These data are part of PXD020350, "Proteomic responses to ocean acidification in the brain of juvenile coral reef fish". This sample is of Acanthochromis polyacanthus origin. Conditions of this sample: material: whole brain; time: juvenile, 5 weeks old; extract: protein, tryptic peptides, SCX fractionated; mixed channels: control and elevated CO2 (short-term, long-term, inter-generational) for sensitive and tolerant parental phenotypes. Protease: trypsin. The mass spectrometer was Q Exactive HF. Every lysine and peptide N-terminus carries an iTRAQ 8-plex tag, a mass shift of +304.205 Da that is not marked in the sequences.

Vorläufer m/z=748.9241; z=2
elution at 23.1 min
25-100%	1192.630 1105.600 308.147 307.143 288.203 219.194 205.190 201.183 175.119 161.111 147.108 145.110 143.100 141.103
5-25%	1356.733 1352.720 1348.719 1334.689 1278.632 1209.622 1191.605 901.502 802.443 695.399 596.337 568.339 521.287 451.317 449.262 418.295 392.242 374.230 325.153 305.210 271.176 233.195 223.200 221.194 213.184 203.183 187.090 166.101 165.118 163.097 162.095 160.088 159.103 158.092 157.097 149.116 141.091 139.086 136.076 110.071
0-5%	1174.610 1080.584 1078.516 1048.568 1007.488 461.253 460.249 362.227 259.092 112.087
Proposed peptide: SGFVGTQVELR
Estimated confidence: confident
Molecular formula: C59[13C]7H109N18[15N]O20; Theoretical neutral mass: 1495.8301 Da; Intensity explained: 37%; Backbone bonds with an ion: 7 of 10; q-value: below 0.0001; From protein: Nectin cell adhesion molecule 1b (A0A3Q1FJ38); Residues: 31-41; Protein's organism: Acanthochromis polyacanthus; Observed mass: 1495.834 Da; Order not fixed by the main ion series: G5-V8
Fragment ions: imm. R-NH3 (112.09) | y1-NH3 (158.09) | y1 (175.12) | y2-NH3 (271.18) | y2 (288.20) | cleaved tag (305.21) | b1 (392.24) | b2 (449.26) | a3 (568.34) | b3 (596.34) | b4 (695.40) | y7 (802.44) | y8 (901.50) | y9 (1048.57) | b8 (1080.58) | y10 (1105.60) | b9-H2O (1191.61) | b9-NH3 (1192.63) | b9 (1209.62)